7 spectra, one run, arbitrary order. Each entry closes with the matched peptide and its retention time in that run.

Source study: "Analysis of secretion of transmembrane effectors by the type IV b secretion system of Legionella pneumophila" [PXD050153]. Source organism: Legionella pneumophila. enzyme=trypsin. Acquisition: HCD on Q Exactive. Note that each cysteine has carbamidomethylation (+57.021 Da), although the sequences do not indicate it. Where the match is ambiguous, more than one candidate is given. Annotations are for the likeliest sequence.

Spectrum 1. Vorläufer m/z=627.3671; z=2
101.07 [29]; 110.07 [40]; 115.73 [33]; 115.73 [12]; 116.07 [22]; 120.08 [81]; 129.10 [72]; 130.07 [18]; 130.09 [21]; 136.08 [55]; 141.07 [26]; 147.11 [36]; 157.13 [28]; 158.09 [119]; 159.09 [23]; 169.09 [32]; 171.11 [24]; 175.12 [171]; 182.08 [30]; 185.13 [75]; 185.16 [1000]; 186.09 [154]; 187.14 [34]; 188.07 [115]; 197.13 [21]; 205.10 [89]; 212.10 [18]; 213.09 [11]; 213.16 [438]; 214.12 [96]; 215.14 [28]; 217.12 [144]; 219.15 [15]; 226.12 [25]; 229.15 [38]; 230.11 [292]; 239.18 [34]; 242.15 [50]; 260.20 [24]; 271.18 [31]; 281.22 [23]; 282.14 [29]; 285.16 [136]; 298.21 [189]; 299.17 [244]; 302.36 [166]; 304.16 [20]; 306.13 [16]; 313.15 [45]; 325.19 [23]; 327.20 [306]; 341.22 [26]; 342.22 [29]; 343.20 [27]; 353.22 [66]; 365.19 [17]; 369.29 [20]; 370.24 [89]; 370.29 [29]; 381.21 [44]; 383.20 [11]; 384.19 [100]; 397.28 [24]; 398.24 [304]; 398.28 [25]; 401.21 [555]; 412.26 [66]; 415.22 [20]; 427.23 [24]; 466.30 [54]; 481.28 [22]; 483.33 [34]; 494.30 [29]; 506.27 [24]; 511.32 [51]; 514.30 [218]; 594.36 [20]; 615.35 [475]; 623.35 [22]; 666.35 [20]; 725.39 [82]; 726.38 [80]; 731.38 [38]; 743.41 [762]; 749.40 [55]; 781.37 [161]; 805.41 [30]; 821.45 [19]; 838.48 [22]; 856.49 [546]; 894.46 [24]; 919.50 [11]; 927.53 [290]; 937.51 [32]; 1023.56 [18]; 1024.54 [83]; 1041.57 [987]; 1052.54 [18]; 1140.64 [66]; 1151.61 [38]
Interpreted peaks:
101.07,immonium Q
157.13,internal-AL-CO
158.09,y1-NH3
175.12,y1
185.13,internal-AL
185.16,a2
186.09,internal-NA
187.14,internal-TL-CO
197.13,internal-TL-H2O
212.10,internal-QT-H2O
213.16,b2
214.12,internal-VN
215.14,internal-TL
230.11,internal-QT
242.15,internal-LQ
285.16,internal-VNA
299.17,y5-H2O++
304.16,y2
325.19,internal-LQT-H2O
327.20,b3
343.20,internal-LQT
370.24,a4
381.21,b4-NH3
383.20,y3-H2O
384.19,y3-NH3
398.24,b4
401.21,y3
427.23,internal-NALQ
483.33,a5
494.30,b5-NH3
511.32,b5
514.30,y4
615.35,y5
725.39,y6-H2O
726.38,y6-NH3
743.41,y6
838.48,y7-H2O
856.49,y7
927.53,y8
1023.56,y9-H2O
1024.54,y9-NH3
1041.57,y9
1140.64,y10
First choice: IVNALQTLPER 99%
Recorded at 27.4 min

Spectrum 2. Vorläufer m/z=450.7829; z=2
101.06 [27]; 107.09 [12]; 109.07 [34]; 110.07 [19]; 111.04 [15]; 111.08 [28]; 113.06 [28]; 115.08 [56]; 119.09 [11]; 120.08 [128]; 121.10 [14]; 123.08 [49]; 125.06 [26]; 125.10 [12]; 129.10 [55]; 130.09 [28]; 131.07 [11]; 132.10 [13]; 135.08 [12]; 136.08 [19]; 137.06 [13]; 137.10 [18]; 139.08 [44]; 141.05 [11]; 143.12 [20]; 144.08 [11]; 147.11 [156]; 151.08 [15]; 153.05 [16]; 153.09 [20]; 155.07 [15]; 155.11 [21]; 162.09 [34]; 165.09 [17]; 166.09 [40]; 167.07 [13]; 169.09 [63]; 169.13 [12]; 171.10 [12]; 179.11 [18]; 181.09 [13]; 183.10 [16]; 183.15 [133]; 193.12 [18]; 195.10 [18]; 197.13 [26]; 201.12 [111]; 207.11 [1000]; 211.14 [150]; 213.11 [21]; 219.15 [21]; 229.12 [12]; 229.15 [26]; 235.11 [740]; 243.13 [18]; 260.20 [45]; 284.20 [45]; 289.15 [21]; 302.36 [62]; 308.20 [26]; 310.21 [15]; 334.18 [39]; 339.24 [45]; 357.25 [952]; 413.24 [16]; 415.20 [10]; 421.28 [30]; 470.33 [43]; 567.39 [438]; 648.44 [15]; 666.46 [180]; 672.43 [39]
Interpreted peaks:
120.08,immonium F
129.10,y1-H2O
130.09,y1-NH3
147.11,y1
169.13,internal-VP-CO
183.15,internal-PI-CO
197.13,internal-VP
207.11,a2
211.14,internal-PI
235.11,b2
260.20,y2
284.20,y5++
308.20,internal-PIP
310.21,internal-VPI
334.18,b3
339.24,y3-H2O
357.25,y3
421.28,internal-PIPI
470.33,y4
567.39,y5
666.46,y6
First choice: SFVPIPIK 99%
Recorded at 34.2 min

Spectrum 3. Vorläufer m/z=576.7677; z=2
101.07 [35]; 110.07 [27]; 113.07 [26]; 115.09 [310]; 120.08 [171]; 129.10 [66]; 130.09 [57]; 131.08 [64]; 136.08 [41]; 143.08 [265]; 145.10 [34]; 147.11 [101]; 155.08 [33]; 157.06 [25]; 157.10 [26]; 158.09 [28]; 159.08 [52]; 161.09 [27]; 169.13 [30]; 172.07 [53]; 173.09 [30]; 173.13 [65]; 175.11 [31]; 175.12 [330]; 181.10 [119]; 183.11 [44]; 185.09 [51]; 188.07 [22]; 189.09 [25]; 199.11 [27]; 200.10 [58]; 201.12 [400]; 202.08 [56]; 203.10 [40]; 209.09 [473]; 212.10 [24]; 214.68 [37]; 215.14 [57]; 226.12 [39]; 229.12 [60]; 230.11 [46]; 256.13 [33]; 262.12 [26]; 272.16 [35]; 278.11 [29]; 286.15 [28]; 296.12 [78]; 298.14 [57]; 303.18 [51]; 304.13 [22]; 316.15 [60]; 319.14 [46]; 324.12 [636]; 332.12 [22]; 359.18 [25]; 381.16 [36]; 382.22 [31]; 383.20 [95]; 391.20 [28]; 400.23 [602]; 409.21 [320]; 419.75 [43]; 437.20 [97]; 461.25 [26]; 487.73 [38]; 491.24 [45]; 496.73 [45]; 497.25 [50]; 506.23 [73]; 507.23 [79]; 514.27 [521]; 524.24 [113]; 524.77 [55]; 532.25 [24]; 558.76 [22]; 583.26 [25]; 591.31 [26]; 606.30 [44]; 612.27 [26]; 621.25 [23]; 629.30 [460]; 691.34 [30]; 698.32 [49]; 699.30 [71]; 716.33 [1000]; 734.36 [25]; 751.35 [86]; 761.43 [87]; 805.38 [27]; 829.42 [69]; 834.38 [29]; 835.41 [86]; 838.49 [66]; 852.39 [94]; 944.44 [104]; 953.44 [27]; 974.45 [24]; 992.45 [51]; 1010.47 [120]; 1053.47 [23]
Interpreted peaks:
101.07,immonium Q
158.09,y1-NH3
173.13,internal-LS-CO
175.12,y1
181.10,a2
183.11,internal-LS-H2O
201.12,internal-LS
209.09,b2
212.10,internal-NP
226.12,internal-PQ
229.12,internal-DL
286.15,y2-NH3
296.12,a3
298.14,internal-DLS-H2O
303.18,y2
316.15,internal-DLS
324.12,b3
382.22,y3-H2O
383.20,y3-NH3
400.23,y3
409.21,a4
437.20,b4
497.25,y4-NH3
506.23,b5-H2O
514.27,y4
524.24,b5
612.27,y5-NH3
621.25,b6-H2O
629.30,y5
698.32,y6-H2O
699.30,y6-NH3
716.33,y6
829.42,y7
944.44,y8
First choice: [Gln->pyro-Glu]-QPDLSDNPQR 99%
Recorded at 18.0 min

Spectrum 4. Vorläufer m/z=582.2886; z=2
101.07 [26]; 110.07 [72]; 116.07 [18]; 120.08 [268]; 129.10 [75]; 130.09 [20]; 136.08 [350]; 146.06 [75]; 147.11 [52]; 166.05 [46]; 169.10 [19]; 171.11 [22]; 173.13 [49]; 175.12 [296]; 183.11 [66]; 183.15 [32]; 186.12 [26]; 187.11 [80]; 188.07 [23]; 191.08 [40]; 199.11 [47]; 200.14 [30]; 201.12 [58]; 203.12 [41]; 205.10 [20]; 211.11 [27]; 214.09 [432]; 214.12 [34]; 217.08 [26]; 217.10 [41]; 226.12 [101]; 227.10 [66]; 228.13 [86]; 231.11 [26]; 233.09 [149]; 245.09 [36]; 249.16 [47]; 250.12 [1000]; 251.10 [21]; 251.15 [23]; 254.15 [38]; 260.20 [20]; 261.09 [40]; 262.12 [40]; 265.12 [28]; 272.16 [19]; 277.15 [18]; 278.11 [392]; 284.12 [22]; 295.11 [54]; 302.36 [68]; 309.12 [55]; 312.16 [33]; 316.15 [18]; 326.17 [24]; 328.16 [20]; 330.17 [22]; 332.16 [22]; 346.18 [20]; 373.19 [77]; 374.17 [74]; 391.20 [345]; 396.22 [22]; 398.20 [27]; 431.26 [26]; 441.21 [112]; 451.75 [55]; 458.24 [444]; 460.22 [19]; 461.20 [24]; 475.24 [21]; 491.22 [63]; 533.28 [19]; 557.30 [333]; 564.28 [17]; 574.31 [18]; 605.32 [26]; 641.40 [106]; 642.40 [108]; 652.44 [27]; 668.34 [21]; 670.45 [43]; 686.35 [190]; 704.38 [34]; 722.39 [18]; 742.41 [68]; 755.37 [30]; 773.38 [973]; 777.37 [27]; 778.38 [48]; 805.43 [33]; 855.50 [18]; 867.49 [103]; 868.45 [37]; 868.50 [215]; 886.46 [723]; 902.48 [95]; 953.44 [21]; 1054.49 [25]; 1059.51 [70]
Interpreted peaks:
136.08,immonium Y
169.10,internal-PA
173.13,internal-LS-CO
175.12,y1
183.11,internal-LS-H2O
201.12,internal-LS
217.08,internal-SE
249.16,internal-YL-CO
250.12,a2
261.09,b2-NH3
277.15,internal-YL
278.11,b2
284.12,internal-PAD
312.16,internal-LSE-H2O
316.15,internal-SEV
326.17,internal-EVP
330.17,internal-LSE
373.19,b3-H2O
374.17,b3-NH3
391.20,b3
441.21,y4-NH3
458.24,y4
460.22,b4-H2O
461.20,b4-NH3
557.30,y5
668.34,y6-H2O
686.35,y6
755.37,y7-H2O
773.38,y7
868.45,y8-H2O
886.46,y8
First choice: NYLSEVPADR 99%
Recorded at 22.0 min

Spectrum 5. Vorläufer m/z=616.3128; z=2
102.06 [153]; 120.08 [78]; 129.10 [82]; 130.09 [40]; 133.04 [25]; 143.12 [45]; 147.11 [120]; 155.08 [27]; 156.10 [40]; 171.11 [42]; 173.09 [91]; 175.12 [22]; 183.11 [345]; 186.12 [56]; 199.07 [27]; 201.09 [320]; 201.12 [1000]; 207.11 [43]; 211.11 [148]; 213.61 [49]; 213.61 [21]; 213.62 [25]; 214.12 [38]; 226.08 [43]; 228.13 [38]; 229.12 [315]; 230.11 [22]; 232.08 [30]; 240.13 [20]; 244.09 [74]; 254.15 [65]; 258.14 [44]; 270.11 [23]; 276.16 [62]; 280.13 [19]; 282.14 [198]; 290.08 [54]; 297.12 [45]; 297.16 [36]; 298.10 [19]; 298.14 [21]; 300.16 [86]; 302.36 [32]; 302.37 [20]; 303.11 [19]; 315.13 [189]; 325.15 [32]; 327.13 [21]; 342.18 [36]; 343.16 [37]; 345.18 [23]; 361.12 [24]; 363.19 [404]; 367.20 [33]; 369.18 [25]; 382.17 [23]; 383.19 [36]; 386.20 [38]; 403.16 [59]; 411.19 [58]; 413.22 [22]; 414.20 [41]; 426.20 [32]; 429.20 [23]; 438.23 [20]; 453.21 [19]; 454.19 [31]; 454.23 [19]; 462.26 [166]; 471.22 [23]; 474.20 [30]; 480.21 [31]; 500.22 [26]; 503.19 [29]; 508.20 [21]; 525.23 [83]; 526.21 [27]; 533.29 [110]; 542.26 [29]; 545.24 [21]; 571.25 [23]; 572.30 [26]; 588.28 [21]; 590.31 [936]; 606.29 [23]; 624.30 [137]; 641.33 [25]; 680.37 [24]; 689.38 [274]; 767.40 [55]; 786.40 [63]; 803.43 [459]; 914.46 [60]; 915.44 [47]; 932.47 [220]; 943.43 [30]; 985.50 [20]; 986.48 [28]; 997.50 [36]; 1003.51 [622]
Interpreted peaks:
102.06,a1
129.10,y1-H2O
130.09,y1-NH3
143.12,internal-VA-CO
147.11,y1
171.11,internal-VA
173.09,internal-AE-CO
186.12,internal-NV-CO
201.09,internal-AE
201.12,a2
211.11,b2-H2O
214.12,internal-NV
226.08,internal-EN-H2O
228.13,internal-VGA
229.12,b2
244.09,internal-EN
258.14,y2-H2O
276.16,y2
282.14,b3-H2O
297.12,internal-AEN-H2O
300.16,b3
315.13,internal-AEN
325.15,internal-ENV-H2O
342.18,internal-NVGA
343.16,internal-ENV
345.18,y3-H2O
363.19,y3
411.19,b4-H2O
414.20,internal-VAEN
429.20,b4
462.26,y4
525.23,b5-H2O
526.21,b5-NH3
533.29,y5
572.30,y6-H2O
590.31,y6
624.30,b6-H2O
689.38,y7
786.40,y8-NH3
803.43,y8
914.46,y9-H2O
915.44,y9-NH3
932.47,y9
985.50,y10-H2O
986.48,y10-NH3
1003.51,y10
First choice: EVAENVGAVSEK 99%
Recorded at 13.9 min

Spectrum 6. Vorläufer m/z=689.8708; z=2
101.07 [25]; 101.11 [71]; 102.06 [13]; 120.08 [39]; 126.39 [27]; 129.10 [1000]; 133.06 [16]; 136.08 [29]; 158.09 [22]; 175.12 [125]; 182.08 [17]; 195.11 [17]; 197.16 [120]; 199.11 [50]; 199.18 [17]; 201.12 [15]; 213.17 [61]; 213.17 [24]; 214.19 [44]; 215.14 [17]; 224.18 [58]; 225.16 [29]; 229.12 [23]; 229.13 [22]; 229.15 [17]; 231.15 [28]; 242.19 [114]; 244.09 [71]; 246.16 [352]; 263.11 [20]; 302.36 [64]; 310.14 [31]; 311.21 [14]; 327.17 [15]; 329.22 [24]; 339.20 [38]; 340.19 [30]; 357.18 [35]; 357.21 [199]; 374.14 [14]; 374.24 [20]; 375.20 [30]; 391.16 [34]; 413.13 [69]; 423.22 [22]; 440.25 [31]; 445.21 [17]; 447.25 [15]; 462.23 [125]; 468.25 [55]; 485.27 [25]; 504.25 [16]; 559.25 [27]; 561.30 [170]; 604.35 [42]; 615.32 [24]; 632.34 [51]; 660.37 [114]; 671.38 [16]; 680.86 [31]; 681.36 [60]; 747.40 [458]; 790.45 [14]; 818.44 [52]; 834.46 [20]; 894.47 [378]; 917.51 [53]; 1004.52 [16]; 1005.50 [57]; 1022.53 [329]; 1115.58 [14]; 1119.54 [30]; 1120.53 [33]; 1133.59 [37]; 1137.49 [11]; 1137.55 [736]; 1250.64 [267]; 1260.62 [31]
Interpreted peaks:
101.07,immonium Q
101.11,a1
102.06,immonium E
120.08,immonium F
158.09,y1-NH3
175.12,y1
201.12,internal-ID-CO
214.19,a2
224.18,b2-H2O
225.16,b2-NH3
229.12,internal-ID
229.13,y2-NH3
242.19,b2
244.09,internal-DQ
246.16,y2
329.22,a3
339.20,b3-H2O
340.19,b3-NH3
357.18,internal-IDQ
357.21,b3
375.20,y3
391.16,internal-DQF
445.21,y4-NH3
462.23,y4
468.25,b4-NH3
485.27,b4
504.25,internal-IDQF
561.30,y5
604.35,a5
615.32,b5-NH3
632.34,b5
660.37,y6
680.86,prec-H2O++
681.36,prec-NH3++
747.40,y7
790.45,a7
818.44,b7
894.47,y8
917.51,b8
1004.52,y9-H2O
1005.50,y9-NH3
1022.53,y9
1115.58,b10-H2O
1119.54,y10-H2O
1120.53,y10-NH3
1133.59,b10
1137.55,y10
1250.64,y11
First choice: KIDQFSVVSEAR 99%
Recorded at 22.2 min

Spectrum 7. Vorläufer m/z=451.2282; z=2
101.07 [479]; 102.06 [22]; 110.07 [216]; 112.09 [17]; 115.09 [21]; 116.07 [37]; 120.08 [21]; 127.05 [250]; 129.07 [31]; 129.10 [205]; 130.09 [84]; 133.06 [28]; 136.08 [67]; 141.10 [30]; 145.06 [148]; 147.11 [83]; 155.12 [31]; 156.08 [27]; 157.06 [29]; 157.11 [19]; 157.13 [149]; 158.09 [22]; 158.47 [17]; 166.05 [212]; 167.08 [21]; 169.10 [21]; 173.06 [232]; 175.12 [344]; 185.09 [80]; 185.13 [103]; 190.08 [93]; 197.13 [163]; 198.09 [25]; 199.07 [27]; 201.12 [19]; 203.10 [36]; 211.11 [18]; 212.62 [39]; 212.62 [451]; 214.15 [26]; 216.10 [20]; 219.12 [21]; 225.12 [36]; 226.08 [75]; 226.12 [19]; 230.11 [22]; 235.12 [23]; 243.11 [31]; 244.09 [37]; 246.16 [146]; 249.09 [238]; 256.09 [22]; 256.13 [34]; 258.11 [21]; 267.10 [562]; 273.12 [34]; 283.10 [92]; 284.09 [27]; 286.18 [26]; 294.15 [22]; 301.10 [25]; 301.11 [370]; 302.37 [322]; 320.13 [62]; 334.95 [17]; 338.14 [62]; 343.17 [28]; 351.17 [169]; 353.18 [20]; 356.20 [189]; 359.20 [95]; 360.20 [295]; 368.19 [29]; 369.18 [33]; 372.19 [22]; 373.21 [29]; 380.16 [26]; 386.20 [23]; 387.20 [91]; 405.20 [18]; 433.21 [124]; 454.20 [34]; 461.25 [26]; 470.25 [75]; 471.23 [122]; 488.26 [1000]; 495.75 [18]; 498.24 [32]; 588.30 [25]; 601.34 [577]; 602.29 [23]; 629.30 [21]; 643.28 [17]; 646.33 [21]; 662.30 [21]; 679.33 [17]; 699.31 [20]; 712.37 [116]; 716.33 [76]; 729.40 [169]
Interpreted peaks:
101.07,immonium Q
112.09,immonium R-NH3
145.06,a2
157.11,y1-H2O
158.09,y1-NH3
173.06,b2
175.12,y1
246.16,y2
273.12,a3
283.10,b3-H2O
284.09,b3-NH3
301.11,b3
343.17,y3-NH3
360.20,y3
470.25,y4-H2O
471.23,y4-NH3
488.26,y4
601.34,y5
712.37,y6-NH3
729.40,y6
First choice: GDQIQNAR 99%
Recorded at 8.2 min